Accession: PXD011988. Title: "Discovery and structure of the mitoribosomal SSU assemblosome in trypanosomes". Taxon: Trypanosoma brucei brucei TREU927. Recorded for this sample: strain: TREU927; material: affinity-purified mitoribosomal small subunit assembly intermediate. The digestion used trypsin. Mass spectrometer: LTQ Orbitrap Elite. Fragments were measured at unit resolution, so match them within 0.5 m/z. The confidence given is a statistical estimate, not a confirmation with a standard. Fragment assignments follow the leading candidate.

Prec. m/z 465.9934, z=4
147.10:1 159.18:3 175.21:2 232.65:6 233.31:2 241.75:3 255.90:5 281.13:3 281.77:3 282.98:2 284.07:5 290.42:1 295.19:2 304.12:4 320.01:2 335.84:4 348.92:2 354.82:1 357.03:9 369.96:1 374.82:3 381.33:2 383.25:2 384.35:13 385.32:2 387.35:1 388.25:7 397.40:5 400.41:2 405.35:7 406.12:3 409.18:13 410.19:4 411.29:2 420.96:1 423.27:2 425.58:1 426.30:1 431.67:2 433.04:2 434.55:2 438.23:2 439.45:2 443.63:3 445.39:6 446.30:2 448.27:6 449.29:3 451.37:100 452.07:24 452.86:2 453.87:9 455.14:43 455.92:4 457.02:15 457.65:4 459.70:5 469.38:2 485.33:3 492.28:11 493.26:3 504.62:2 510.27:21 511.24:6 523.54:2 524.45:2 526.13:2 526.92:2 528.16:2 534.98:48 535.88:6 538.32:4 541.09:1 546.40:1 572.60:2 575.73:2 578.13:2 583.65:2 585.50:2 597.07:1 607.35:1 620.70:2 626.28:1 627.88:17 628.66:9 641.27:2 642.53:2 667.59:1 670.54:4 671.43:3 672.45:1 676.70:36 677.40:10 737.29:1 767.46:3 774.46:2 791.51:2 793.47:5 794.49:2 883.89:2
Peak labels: 534.98: y9(2+), 357.03: y9(3+), 627.88: y10(2+) +W, 676.70: y11(2+) +P, 409.18: b4, 510.27: b5 +T, 793.47: b7 +PW, 492.28: b5-H2O, 453.87: b8-H2O(2+), 451.37: y11(3+) or y4-H2O, 159.18: immonium W, 410.19: b4+i, 493.26: b5-H2O+i, 511.24: b5+i, 794.49: b7+i
Peptide call: HEAATPWMQLVQHGKK [0.99]
PTMs: none | Elemental formula: C83H129N25O22S | Precursor error: -1.1 ppm | Share of listed intensity explained: 47% | Backbone bonds with an ion: 4 of 15 | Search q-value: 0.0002 | Order not shown by the fragments: H1-A4, M8-K16